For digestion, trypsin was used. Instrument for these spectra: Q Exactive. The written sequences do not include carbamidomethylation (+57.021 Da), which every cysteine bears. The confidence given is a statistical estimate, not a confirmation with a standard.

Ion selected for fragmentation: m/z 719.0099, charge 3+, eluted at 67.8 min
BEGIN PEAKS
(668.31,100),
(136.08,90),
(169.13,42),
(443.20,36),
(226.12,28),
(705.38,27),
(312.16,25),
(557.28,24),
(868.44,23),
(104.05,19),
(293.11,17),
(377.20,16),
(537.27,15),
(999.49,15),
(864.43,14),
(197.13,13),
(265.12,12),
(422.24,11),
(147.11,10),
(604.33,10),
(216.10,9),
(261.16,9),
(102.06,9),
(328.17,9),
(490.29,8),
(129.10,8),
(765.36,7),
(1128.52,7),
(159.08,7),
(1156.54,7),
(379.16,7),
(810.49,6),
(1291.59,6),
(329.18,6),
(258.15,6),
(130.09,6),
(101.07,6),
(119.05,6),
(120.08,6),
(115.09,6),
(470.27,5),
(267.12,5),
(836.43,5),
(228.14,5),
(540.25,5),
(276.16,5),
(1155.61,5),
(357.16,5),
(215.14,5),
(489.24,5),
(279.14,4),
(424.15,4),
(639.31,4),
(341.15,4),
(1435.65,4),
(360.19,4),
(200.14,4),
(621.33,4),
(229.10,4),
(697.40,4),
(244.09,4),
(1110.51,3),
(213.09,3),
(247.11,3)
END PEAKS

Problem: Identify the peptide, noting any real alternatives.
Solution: MPVDPQPVYEMYTNLTEK
Est. probability: 0.98

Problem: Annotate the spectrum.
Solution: y1 (147.11), y2 (276.16), y3 (377.20), y4 (490.29), y5 (604.33), y6 (705.38), y7 (868.44), y8 (999.49), y9 (1128.52), y10 (1291.59), b2 (229.10), b3 (328.17), b4 (443.20), b5 (540.25), b6 (668.31), b7 (765.36), b8 (864.43), b10 (1156.54), y1-H2O (129.10), y1-NH3 (130.09), y2-H2O (258.15), y9-H2O (1110.51), a8 (836.43), int(PV-CO) (169.13), int(PV) (197.13), int(NL-CO) (200.14), int(DP) (213.09), int(LT) (215.14), int(TN) (216.10), int(PQ) (226.12), int(NL) (228.14), int(YT-H2O) (247.11), int(YT) (265.12), int(YE) (293.11), int(PVD) (312.16), int(TNL) (329.18), int(DPQ) (341.15), int(PVY) (360.19), int(YTN) (379.16), int(PQPV) (422.24), int(YEM) (424.15), int(PVDPQ) (537.27), immonium Q (101.07), immonium E (102.06), immonium M (104.05), immonium Y (136.08)

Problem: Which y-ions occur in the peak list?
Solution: y1, y2, y3, y4, y5, y6, y7, y8, y9 and y10.

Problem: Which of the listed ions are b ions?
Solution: b2, b3, b4, b5, b6, b7, b8 and b10.

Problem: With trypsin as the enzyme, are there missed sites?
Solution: No site was missed.